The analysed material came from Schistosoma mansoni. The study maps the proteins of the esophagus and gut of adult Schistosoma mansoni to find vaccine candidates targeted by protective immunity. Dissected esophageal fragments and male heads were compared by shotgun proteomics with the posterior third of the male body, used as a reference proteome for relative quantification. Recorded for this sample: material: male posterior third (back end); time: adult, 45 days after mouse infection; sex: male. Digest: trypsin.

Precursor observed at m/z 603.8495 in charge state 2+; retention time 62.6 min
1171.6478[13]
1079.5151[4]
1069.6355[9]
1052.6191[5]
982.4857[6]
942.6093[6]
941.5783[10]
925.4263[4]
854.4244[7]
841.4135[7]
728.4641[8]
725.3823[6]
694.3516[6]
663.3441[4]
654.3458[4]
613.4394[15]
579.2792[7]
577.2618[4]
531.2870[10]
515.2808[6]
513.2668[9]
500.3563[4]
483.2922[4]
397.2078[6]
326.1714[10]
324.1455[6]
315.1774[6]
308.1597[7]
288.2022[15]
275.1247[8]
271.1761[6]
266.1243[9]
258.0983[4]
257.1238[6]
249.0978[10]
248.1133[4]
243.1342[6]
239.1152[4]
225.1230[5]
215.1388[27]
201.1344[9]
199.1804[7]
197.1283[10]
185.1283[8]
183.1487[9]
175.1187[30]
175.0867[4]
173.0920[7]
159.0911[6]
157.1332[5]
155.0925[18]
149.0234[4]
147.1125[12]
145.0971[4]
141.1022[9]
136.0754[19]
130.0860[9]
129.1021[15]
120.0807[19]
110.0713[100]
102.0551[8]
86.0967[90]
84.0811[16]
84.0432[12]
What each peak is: [(175.1187, "y1 +R"), (288.2022, "y2 +I"), (500.3563, "y4 +VI"), (613.4394, "y5 +I"), (728.4641, "y6 +D"), (941.5783, "y8 +NV"), (1069.6355, "y9 +Q"), (266.1243, "b2 +HQ"), (271.1761, "y2-NH3"), (248.1133, "b2-H2O"), (249.0978, "b2-NH3"), (84.0432, "Q-NH3 immonium"), (86.0967, "L/I immonium"), (110.0713, "H immonium")]
Top hit: HQNVDIVIIR (confidence 99%)
Modifications: none; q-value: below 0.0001; Protein match: Isocitrate dehydrogenase [NAD] subunit, mitochondrial (G4V5Y0); Location: 168-177; Taxon: Schistosoma mansoni; Neutral mass: 1205.684 Da
Looks chimeric with: ILQEAWHVGR/2 at m/z 604.83, with y5 654.3458, y6 725.3823, y7 854.4244, y8 982.4857